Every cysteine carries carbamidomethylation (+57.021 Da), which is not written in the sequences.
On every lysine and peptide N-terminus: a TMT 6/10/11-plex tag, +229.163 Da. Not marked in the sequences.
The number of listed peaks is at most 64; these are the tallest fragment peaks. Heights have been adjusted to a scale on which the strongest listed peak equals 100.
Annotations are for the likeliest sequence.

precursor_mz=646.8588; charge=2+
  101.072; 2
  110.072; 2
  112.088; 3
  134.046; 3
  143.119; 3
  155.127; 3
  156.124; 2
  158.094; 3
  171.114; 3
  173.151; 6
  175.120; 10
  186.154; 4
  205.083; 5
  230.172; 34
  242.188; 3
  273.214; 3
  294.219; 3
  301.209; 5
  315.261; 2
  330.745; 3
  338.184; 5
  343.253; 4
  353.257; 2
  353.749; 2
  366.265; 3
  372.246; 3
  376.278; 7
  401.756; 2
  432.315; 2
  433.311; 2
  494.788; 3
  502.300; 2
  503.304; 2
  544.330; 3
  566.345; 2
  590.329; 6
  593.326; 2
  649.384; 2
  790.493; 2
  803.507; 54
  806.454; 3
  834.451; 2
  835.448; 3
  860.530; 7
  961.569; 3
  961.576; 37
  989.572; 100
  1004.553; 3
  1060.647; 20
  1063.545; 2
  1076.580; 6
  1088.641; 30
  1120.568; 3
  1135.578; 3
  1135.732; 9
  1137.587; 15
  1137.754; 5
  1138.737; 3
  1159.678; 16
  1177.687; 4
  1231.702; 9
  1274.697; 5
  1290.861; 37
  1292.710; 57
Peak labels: 134.046 -> y(1), 205.083 -> y(2), 230.172 -> whole tag, 803.507 -> b(3), 860.530 -> b(4), 961.576 -> a(5), 989.572 -> b(5), 1060.647 -> a(6), 1088.641 -> b(6), 1159.678 -> b(7), 1292.710 -> precursor
Best candidate: KTDGEVAD (prob. 95%)
Mods: only the fixed ones | Molecular formula: C49[13C]8H95N11[15N]2O20 | Mass error: +0.4 ppm | Share of listed intensity explained: 61% | Cleavages seen: 5 of 7 | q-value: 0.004 | From protein: Ubiquinol-cytochrome c reductase iron-sulfur subunit (qcrA, Q0K6A5) | Protein's organism: Cupriavidus necator | Cleavage: one end was not made by the enzyme | Residues whose order the peaks leave open: K1-D3

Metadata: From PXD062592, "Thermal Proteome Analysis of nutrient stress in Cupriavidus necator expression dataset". organism=Cupriavidus necator H16. Recorded for this sample: strain: H16; material: cells. Cleaved with trypsin. Instrument: Q Exactive. These are deconvoluted peaks, so an ion of higher charge, the precursor included, can appear at its 1+ m/z.